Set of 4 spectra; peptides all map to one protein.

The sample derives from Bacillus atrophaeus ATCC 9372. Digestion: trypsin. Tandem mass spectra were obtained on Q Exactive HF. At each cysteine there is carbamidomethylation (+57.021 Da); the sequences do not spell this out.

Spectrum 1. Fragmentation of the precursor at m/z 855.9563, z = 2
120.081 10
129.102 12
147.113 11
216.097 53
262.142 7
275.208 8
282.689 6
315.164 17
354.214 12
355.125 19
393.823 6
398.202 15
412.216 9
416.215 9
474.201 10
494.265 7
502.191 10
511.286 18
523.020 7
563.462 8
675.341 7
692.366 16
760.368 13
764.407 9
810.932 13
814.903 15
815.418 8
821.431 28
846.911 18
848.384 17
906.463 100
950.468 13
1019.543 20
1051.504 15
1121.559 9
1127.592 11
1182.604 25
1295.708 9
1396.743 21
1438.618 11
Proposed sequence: TNVTLYIPQKQYDK
Est. probability: 99%
Annotated peaks: y1-H2O+ 129.102, y1+ 147.113, b2+ 216.097, y2+ 262.142, b3+ 315.164, PQK internal 354.214, b4-H2O+ 398.202, b4+ 416.215, b5-H2O+ 511.286, b6-NH3+ 675.341, b6+ 692.366, y7+ 906.463, y8+ 1019.543, y9+ 1182.604, y10+ 1295.708, y11+ 1396.743

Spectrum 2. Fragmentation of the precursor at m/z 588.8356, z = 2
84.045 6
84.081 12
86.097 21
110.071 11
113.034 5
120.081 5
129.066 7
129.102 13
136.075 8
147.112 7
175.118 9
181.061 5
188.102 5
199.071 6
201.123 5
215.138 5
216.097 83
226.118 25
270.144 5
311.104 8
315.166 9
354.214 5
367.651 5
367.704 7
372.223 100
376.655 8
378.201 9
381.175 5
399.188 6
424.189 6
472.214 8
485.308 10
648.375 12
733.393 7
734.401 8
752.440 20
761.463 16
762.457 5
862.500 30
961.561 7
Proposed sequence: TNVTLYIPQK
Est. probability: 99%
Annotated peaks: imm Q-NH3 84.045, imm K-NH3 84.081, imm L/I 86.097, y1-H2O+ 129.102, imm Y 136.075, y1+ 147.112, a2+ 188.102, b2-NH3+ 199.071, VT internal 201.123, TL internal 215.138, b2+ 216.097, PQ internal 226.118, b3+ 315.166, y3-H2O+ 354.214, y3+ 372.223, TLY internal 378.201, b4-NH3+ 399.188, y4+ 485.308, y5+ 648.375, y7+ 862.500, y8+ 961.561

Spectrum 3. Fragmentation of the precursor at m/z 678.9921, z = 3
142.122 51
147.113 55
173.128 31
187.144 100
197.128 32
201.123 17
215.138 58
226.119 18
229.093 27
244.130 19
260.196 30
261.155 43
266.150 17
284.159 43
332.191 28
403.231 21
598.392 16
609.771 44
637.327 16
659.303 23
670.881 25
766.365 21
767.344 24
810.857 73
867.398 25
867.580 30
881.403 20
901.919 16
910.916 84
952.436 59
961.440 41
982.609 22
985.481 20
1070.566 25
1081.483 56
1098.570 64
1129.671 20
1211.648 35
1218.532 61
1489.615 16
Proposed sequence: ITSLSTDVHEADESFAANK
Est. probability: 99%
Annotated peaks: y1+ 147.113, SL-CO internal 173.128, a2+ 187.144, b2-H2O+ 197.128, SL internal 201.123, b2+ 215.138, y2-NH3+ 244.130, y2+ 261.155, b3-H2O+ 284.159, y3+ 332.191, y4+ 403.231, y11++ 609.771, y6+ 637.327, y12++ 659.303, y7+ 766.365, y14++ 767.344, y15++ 810.857, y16++ 867.398, y8+ 881.403, y17-H2O++ 901.919, y17++ 910.916, y9+ 952.436, y18++ 961.440, y10+ 1081.483, y11+ 1218.532
Apparently also in the isolation window: NNFDLRPAGIIK/2 at m/z 679.38, with b2+ 229.093, y2+ 260.196, y6+ 598.392, y8+ 867.580, b9+ 985.481, b10+ 1098.570, y10+ 1129.671, b11+ 1211.648

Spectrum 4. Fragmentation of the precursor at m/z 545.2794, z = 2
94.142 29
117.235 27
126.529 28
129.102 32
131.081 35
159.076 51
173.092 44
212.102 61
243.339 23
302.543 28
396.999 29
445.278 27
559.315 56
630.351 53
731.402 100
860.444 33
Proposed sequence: ASAETANGQIK
Est. probability: 99%
Annotated peaks: y1-H2O+ 129.102, a2+ 131.081, b2+ 159.076, TA internal 173.092, b3-H2O+ 212.102, y4+ 445.278, y5+ 559.315, y6+ 630.351, y7+ 731.402, y8+ 860.444

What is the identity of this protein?
DUF4097 domain-containing protein (BATR1942_15440, A0ABM5M1I2).

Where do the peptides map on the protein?
ITSLSTDVHEADESFAANK (40-58), TNVTLYIPQK (173-182), TNVTLYIPQKQYDK (173-186), ASAETANGQIK (225-235).

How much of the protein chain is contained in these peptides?
Covered: 44 of 364 residues = 12%.